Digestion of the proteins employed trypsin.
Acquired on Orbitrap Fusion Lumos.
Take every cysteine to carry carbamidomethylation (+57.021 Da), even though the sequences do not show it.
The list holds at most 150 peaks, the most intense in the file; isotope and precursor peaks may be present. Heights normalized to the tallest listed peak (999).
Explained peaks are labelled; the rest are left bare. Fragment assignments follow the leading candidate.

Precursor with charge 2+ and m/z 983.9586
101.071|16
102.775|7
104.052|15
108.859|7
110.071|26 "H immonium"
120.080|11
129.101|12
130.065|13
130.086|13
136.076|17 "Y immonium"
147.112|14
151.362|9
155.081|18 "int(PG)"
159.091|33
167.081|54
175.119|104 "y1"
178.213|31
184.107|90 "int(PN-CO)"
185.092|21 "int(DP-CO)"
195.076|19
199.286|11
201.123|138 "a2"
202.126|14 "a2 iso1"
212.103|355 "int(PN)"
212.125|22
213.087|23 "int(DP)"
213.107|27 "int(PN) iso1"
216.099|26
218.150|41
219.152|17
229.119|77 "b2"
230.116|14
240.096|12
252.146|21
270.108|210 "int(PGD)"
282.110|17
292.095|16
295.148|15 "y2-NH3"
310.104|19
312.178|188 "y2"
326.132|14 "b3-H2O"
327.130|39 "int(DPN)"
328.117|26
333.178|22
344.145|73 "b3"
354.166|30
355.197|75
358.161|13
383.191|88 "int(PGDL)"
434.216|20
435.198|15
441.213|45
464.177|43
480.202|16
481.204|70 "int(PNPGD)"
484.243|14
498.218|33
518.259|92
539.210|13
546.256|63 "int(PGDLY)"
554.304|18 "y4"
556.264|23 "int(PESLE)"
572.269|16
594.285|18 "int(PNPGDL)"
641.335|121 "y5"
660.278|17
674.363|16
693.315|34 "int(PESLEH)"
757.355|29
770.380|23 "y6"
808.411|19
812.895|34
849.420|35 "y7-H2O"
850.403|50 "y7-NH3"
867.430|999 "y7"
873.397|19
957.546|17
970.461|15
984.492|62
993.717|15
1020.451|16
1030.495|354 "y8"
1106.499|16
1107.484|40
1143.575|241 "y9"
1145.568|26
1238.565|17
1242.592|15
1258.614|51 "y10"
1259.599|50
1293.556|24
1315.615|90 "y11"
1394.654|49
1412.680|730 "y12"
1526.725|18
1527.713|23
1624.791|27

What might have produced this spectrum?
1. DLDPNPGDLYPESLEHR - 0.99

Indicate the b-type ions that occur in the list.
b2 and b3.